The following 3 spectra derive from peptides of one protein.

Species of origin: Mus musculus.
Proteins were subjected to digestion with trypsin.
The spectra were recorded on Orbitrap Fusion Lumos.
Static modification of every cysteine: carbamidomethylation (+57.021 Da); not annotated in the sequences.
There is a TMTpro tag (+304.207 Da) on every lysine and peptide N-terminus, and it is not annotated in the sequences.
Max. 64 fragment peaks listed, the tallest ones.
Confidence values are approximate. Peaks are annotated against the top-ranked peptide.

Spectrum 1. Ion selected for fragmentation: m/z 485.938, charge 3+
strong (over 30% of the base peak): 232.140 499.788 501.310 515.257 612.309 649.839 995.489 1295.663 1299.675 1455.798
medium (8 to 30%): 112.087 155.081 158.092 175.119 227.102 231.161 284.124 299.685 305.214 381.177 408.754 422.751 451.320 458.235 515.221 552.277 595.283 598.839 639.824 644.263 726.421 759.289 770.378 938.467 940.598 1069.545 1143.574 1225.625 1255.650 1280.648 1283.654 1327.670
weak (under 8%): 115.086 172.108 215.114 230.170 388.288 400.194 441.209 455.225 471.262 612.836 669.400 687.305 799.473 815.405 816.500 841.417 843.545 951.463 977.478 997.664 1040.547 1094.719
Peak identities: y1 = 175.12, y2 = 232.14, y4 = 458.24, y5 = 515.26, y6 = 612.31, y8 = 770.38, y9 = 841.42, y10 = 938.47, y11 = 995.49, b1++ = 231.16, b6++ = 422.75, b8++ = 499.79, b10++ = 612.84, y1-NH3 = 158.09, y2-NH3 = 215.11, y4-NH3 = 441.21, y6-NH3 = 595.28, y11-H2O = 977.48, b2-NH3 = 501.31, b3-NH3++ = 299.69, b4-NH3 = 669.40, b5-NH3 = 726.42, p = 1455.80, GP internal = 155.08, PE internal = 227.10, GPE internal = 284.12, PGPE internal = 381.18, imm R-NH3 = 112.09, tag ion = 305.21
Candidate: RGPAGTPGPEGR (0.99)

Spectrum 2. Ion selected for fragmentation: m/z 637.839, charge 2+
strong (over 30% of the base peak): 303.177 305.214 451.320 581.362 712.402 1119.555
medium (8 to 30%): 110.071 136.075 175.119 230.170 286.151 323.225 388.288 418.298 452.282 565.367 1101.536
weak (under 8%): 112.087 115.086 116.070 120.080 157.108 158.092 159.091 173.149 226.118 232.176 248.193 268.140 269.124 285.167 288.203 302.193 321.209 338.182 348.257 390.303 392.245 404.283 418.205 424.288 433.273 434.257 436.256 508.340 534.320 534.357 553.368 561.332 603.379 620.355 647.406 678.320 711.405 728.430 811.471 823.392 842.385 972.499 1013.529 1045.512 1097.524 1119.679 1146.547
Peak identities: y1 = 175.12, y2 = 303.18, y3 = 418.21, y6 = 823.39, b1 = 452.28, b2 = 565.37, b3 = 728.43, b5 = 972.50, y1-H2O = 157.11, y1-NH3 = 158.09, y2-H2O = 285.17, y2-NH3 = 286.15, a1 = 424.29, imm R-NH3 = 112.09, imm F = 120.08, imm Y = 136.08, tag ion = 305.21
Candidate: FLYEDQR (0.99)

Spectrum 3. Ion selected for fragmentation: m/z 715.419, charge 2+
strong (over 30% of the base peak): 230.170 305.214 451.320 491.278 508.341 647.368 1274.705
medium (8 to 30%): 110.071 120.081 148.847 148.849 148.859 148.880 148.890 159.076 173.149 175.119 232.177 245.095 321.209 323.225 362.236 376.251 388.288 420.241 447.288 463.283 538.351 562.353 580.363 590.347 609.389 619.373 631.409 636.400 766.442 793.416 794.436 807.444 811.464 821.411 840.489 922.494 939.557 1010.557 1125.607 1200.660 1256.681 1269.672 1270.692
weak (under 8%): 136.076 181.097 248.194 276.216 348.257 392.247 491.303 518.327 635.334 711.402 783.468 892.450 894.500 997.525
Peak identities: y1 = 451.32, y2 = 508.34, y3 = 636.40, y4 = 783.47, y5 = 840.49, y6 = 939.56, b1 = 362.24, b2 = 491.28, b3 = 590.35, b4 = 647.37, b5 = 794.44, b6 = 922.49, y3-NH3 = 619.37, y4-NH3 = 766.44, a2 = 463.28, a3 = 562.35, a6 = 894.50, imm F = 120.08, tag ion = 305.21
Candidate: GEVGFQGK (0.99)

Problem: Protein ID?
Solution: Collagen alpha-2(XI) chain (Col11a2, Q64739).